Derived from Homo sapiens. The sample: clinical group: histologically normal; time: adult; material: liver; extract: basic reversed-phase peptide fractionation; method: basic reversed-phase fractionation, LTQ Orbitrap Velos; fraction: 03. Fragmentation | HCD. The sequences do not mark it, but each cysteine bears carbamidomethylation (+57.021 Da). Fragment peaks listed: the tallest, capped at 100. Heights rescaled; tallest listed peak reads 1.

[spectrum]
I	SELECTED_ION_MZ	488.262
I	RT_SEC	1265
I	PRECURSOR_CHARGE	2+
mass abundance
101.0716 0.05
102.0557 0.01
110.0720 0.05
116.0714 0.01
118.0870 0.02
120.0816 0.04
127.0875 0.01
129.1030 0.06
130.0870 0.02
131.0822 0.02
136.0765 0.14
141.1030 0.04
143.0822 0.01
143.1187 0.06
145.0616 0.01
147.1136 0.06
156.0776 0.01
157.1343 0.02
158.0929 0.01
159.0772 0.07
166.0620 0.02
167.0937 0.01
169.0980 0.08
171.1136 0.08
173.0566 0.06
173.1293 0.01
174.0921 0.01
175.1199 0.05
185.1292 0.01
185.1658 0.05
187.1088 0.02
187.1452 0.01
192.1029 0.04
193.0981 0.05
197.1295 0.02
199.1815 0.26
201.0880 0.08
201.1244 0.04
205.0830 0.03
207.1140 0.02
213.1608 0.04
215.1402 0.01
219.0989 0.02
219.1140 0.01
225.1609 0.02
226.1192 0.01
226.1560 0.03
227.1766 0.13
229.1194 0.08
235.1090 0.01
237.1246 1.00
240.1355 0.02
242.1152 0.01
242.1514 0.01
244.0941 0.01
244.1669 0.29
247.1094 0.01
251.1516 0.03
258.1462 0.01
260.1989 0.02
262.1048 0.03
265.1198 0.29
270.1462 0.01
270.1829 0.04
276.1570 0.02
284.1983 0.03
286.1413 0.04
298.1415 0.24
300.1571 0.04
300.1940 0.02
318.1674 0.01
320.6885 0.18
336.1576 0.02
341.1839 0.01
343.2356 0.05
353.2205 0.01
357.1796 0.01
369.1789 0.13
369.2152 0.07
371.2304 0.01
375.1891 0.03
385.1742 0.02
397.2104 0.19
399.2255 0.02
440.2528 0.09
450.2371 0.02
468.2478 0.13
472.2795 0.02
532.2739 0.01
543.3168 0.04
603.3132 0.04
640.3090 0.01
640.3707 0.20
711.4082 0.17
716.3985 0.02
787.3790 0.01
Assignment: TYAPAEVPK
P(correct): 99%
Also possible: none in contention
Modifications: none
Elemental formula: C45H70N10O14
Monoisotopic mass: 974.5073 Da
Backbone bonds with an ion: 7 of 8
Order not shown by the fragments: T1-Y2
Peaks accounted for: immonium E (102.06), y1-H2O (129.10), y1-NH3 (130.09), immonium Y (136.08), AP-CO internal (141.10), y1 (147.11), AP internal (169.10), VP internal (197.13), AE internal (201.09), EV-CO internal (201.12), YA-CO internal (207.11), y2-H2O (226.16), EV internal (229.12), YA internal (235.11), a2 (237.12), APA internal (240.14), y2 (244.17), b2-H2O (247.11), b2 (265.12), PAE internal (298.14), AEV internal (300.16), y6^2 (320.69), b3 (336.16), y3 (343.24), APAE internal (369.18), PAEV internal (397.21), y4 (472.28), y5 (543.32), y6 (640.37), y7 (711.41)